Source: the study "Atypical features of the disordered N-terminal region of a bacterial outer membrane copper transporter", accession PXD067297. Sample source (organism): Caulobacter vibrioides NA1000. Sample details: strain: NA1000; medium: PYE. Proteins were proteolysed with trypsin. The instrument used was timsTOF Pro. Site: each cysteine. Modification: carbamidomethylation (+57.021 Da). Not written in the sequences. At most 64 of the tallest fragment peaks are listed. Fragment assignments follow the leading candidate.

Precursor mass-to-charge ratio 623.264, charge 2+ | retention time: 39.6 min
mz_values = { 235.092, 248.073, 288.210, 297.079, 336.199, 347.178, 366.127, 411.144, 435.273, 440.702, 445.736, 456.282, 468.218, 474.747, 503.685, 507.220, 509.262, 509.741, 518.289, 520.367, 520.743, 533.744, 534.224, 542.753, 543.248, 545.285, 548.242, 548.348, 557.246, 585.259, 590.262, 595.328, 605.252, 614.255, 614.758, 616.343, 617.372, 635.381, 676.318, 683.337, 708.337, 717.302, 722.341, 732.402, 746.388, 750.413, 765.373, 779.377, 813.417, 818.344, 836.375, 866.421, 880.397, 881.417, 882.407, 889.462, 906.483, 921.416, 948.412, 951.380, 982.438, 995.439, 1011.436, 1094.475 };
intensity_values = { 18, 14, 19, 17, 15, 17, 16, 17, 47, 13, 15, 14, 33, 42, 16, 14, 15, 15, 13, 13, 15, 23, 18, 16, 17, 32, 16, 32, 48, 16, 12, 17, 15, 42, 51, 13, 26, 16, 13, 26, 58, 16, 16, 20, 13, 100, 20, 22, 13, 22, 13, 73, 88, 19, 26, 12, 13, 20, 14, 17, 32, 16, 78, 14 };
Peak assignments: {"y2": 235.092, "y3": 366.127, "y8": 951.380, "b4": 545.285, "b5": 708.337, "b6": 765.373, "b7": 880.397, "b7++": 440.702, "b8": 1011.436, "b9-H2O": 1094.475, "prec-H2O++": 614.255, "prec-NH3++": 614.758}
Candidate: FFLHYGDMTD
Match confidence: 98%
Calculated mass: 1244.5172 Da
Cleavages seen: 6 of 9
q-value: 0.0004
Protein's organism: Caulobacter vibrioides
Neutral mass: 1244.513 Da